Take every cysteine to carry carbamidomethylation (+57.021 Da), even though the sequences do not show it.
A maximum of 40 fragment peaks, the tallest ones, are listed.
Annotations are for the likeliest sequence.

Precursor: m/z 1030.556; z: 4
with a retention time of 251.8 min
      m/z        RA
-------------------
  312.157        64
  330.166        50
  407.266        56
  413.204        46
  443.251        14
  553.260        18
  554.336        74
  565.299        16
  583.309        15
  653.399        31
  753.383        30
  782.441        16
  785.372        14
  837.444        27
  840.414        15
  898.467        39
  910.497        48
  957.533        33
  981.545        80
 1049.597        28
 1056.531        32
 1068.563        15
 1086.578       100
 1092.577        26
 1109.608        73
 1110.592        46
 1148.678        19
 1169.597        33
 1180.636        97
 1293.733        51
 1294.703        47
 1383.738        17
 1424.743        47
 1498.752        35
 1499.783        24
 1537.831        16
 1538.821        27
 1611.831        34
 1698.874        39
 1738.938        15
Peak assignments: 1086.58 [b10] | 1180.64 [y10] | 981.55 [y8] | 554.34 [y4] | 1109.61 [y9] | 312.16 [b3-H2O] | 407.27 [y3] | 1293.73 [y11] | 330.17 [b3] | 910.50 [y7] | 1424.74 [y12] | 413.20 [internal PTVD] | 898.47 [b17(2+)] | 1698.87 [b16] | 1498.75 [b14] | 1611.83 [b15] | 957.53 [b9] | 653.40 [y5] | 1538.82 [y13 13C] | 1092.58 [y9-NH3] | 1383.74 [b13] | 1537.83 [y13] | 782.44 [y6] | 1068.56 [b10-H2O] | 583.31 [b6-H2O] | 443.25 [b4]
Candidates:
1. ETVLSALSREPTVDISPDTVGTLSLIMLAQAQEVFFLK [high, 99%]
Modified residues: none; Chemical formula: C185H304N44O59S; Theoretical neutral mass: 4118.1861 Da; Matched intensity: 76%; Neutral mass: 4118.195 Da

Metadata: Source species: Homo sapiens. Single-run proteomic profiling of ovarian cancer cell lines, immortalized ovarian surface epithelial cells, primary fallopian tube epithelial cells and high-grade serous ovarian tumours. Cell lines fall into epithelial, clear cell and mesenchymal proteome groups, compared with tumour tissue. The sample: material: cell line; strain: JHOS4. Proteolysis: trypsin. The method of fragmentation was HCD.